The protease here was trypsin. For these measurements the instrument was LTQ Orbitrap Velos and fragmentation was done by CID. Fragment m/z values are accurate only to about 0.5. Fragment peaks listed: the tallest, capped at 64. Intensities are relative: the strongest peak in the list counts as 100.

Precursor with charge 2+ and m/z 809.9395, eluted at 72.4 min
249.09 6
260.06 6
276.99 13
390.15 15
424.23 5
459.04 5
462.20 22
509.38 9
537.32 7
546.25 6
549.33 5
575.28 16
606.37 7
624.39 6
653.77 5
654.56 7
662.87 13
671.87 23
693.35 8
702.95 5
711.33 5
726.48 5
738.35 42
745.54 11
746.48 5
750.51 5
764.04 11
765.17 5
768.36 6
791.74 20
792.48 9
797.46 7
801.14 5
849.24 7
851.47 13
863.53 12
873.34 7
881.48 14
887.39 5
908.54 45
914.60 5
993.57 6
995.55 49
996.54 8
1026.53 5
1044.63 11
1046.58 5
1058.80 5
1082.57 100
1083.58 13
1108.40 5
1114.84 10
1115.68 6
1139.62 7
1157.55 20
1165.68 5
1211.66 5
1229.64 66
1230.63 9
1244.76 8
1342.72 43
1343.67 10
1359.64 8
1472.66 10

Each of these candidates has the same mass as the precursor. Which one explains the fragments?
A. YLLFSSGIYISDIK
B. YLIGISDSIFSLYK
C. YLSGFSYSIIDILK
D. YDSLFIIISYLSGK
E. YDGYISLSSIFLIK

A fits best.

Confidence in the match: very strong, 99%
Fragment ions: y(10) (1082.57), y(11) (1229.64), y(9) (995.55), y(8) (908.54), y(12) (1342.72), y(6) (738.35), y(12)++ (671.87), y(4) (462.20), b(10) (1157.55), y(5) (575.28), b(3) (390.15), b(8) (881.48), y(10) isotope (1083.58), y(12)-H2O++ (662.87), y(7) (851.47), b(2) (276.99), b(8)-H2O (863.53), b(9) (1044.63), y(12) isotope (1343.67), b(13) (1472.66), a(4) (509.38), y(11) isotope (1230.63), y(9) isotope (996.54), b(12) (1359.64), b(6)-H2O (693.35), b(11) (1244.76), b(4) (537.32), b(10)-H2O (1139.62), b(5) (624.39), b(7) (768.36), a(2) (249.09), b(9)-H2O (1026.53), b(6) (711.33), y(11)-H2O (1211.66), precursor-H2O++ (801.14), b(7)-H2O (750.51)